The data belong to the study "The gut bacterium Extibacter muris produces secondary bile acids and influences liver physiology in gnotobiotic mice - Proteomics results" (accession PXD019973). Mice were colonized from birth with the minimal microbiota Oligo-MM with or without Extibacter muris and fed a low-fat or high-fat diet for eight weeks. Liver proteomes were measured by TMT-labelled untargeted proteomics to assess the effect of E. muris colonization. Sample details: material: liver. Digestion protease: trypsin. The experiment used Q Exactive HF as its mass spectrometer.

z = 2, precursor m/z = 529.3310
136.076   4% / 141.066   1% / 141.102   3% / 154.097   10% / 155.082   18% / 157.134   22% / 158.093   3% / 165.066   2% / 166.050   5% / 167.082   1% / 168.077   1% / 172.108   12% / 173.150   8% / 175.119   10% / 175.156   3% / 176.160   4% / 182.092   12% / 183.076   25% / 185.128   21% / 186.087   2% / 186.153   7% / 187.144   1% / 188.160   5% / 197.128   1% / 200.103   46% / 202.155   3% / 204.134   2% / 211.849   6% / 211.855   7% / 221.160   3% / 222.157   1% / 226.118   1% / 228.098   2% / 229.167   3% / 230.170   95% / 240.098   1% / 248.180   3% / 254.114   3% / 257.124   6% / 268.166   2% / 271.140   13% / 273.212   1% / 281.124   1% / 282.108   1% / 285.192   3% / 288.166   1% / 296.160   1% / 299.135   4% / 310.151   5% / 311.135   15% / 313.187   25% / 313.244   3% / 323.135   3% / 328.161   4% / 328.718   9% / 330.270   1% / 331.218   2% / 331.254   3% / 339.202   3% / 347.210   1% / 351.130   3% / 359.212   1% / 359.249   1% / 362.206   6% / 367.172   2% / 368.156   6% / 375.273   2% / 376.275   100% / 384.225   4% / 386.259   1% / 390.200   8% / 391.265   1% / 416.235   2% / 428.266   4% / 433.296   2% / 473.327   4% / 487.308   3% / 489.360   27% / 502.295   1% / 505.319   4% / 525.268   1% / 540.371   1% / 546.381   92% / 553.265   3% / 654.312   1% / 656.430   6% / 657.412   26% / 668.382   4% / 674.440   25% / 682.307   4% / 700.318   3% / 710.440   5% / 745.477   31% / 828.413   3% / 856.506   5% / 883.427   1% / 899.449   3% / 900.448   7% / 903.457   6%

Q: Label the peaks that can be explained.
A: y1+ +K[TMT6plex] = 376.275 | y2+ +L = 489.360 | y3+ +G = 546.381 | y4+ +Q = 674.440 | y5+ +A = 745.477 | b2+ +IA = 185.128 | b3+ +Q = 313.187 | b4+ +A = 384.225 | y1-NH3+ = 359.249 | y4-H2O+ = 656.430 | y4-NH3+ = 657.412 | y6-NH3+ = 856.506 | b3-NH3+ = 296.160 | a2+ = 157.134 | a3+ = 285.192 | internal QG-CO = 158.093 | internal AQ-CO = 172.108 | internal QG = 186.087 | internal AQ = 200.103 | internal AQG = 257.124 | internal AQA = 271.140 | internal QAQ = 328.161 | cleaved tag = 230.170

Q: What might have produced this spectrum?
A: IAQAQGLK[TMT6plex]
Est. probability: 0.99
Not ruled out: none in contention